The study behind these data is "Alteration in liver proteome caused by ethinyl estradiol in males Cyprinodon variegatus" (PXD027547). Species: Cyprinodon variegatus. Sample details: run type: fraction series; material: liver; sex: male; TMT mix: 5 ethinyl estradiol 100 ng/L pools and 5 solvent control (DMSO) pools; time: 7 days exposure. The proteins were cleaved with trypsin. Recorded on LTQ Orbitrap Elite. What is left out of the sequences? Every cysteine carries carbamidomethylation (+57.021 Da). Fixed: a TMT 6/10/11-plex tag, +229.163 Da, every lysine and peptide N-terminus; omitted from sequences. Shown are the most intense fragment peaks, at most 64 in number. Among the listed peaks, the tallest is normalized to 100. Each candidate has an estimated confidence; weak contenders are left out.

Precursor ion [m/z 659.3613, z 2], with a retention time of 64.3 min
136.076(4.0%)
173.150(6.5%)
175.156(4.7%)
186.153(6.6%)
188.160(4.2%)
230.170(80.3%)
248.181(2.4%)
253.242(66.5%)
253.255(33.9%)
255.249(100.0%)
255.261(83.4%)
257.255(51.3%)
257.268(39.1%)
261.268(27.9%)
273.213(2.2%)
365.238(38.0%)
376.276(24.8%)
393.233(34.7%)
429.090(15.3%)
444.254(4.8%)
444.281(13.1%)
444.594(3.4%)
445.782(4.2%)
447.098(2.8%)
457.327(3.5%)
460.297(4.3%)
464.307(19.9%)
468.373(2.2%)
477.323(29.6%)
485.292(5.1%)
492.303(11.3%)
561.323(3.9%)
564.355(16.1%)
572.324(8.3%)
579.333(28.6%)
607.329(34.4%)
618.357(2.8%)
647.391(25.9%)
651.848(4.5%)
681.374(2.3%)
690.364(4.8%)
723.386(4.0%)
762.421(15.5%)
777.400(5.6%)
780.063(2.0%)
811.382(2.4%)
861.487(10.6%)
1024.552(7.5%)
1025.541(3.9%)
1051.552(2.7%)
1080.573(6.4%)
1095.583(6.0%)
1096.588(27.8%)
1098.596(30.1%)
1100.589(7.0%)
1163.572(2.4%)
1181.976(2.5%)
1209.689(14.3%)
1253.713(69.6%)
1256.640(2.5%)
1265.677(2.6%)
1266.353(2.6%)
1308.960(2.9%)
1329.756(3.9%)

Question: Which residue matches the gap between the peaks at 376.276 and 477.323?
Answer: Observed 101.047, residue mass 101.048, matched to threonine (T).

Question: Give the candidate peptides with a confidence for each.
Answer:
1. YVDM(ox)STK - 98%

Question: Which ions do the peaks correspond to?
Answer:
136.076: immonium Y
230.170: whole tag
365.238: a1
376.276: y1
393.233: b1
460.297: y2-NH3
464.307: a2
477.323: y2
492.303: b2
564.355: y3
579.333: a3
607.329: b3
647.391: y4-CH4SO
690.364: b4-CH4SO
762.421: y5-CH4SO
777.400: b5-CH4SO
861.487: y6-CH4SO

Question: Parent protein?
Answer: ATP synthase peripheral stalk subunit OSCP, mitochondrial (A0A3Q2D994), residues 190 to 196.